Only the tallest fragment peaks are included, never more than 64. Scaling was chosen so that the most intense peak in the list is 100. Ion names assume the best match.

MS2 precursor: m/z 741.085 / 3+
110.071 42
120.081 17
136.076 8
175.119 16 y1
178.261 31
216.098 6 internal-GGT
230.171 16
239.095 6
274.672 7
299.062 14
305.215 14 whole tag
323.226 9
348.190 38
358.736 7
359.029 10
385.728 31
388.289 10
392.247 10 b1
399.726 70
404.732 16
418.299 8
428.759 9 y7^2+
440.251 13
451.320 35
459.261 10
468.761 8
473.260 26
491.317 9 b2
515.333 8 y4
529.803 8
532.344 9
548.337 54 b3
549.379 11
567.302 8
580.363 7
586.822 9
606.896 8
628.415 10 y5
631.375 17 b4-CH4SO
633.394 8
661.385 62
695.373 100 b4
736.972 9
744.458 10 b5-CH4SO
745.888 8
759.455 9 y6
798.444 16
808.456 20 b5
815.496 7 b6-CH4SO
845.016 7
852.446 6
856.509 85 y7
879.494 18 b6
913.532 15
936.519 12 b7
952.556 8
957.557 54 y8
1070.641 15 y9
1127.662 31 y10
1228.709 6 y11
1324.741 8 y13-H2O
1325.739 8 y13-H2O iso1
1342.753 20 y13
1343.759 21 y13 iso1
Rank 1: (+304.21)-SVGM(+15.99)IAGGTGITPMLQVIR (99%)
Modifications: a TMTpro tag on the N-terminus and oxidation on M4; Monoisotopic mass: 2220.2295 Da; Share of listed intensity explained: 48%; Backbone bonds with an ion: 16 of 18; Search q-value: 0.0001; Source protein: NADH-cytochrome b5 reductase 3 (Cyb5r3, Q9DCN2); Position in protein: 174-192; Protein's organism: Mus musculus; Precursor neutral mass: 2220.233 Da; Residues whose order the peaks leave open: Q16-I18

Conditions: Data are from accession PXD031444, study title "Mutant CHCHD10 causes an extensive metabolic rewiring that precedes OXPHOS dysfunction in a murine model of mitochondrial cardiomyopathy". Origin (species): Mus musculus. Experimental condition: material: heart. The protein sample was treated with trypsin for digestion. Peptides were fragmented with HCD and the spectra were recorded on Orbitrap Fusion Lumos.